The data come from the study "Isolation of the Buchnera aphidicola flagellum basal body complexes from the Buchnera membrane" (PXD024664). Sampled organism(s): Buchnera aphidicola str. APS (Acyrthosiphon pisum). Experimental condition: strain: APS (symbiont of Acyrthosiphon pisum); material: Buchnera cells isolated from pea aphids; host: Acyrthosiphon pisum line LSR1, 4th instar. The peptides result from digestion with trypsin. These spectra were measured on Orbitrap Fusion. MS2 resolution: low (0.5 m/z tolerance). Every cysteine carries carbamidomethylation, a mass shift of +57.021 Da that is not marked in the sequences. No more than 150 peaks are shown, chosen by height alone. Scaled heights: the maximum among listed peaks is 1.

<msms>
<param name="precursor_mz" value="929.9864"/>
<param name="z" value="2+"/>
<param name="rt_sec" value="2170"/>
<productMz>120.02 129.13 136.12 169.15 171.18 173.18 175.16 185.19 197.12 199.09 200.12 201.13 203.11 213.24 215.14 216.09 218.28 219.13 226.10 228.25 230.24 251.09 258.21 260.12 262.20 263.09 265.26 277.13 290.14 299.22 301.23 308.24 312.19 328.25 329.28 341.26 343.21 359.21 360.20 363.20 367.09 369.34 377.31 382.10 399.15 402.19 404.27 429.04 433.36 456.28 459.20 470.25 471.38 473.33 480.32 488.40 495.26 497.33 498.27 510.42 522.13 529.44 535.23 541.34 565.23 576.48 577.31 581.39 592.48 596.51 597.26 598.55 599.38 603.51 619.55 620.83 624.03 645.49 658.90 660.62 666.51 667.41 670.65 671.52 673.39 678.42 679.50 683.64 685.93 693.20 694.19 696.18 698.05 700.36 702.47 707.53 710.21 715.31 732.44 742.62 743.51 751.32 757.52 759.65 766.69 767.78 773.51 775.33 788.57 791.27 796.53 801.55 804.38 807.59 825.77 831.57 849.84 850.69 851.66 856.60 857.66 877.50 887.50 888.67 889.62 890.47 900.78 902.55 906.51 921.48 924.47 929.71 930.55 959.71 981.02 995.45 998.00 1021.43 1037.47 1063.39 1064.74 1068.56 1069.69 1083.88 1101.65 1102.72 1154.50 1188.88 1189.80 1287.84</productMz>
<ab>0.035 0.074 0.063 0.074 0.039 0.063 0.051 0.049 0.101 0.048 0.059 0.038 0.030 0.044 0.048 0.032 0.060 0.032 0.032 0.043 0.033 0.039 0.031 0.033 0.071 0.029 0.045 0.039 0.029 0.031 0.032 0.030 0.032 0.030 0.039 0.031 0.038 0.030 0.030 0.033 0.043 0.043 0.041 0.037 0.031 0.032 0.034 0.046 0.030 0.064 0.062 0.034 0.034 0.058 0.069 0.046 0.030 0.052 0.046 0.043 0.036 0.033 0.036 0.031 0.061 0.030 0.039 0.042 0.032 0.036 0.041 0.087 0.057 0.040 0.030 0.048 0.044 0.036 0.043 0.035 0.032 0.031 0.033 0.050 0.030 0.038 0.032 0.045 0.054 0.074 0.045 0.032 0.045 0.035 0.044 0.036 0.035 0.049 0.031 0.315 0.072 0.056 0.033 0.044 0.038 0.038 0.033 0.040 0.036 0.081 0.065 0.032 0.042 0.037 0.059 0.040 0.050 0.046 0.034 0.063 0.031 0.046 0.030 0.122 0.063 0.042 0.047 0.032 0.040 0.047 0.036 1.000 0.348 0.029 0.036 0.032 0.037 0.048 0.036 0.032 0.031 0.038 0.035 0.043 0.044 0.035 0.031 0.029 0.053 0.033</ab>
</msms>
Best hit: QDASYKEFVLPTYVAK (90%)
Theoretical neutral mass: 1857.9513 Da | Precursor mass error: +3.8 ppm | Explained intensity: 9% | Backbone bonds with an ion: 9 of 15 | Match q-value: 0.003 | Protein: Transketolase (tkt, P57195) | Order taken from the database: Q1-S4, F8-V9, Y13-V14, A15-K16
Fragment assignments:
m/z 218.28: y2
m/z 480.32: y4
m/z 581.39: y5
m/z 678.42: y6
m/z 1037.47: y9
m/z 402.19: b4
m/z 565.23: b5
m/z 693.20: b6
m/z 1068.56: b9
m/z 129.13: y1-H2O
m/z 299.22: y3-H2O
m/z 226.10: b2-H2O
m/z 804.38: b7-H2O
m/z 120.02: imm(F)
m/z 136.12: imm(Y)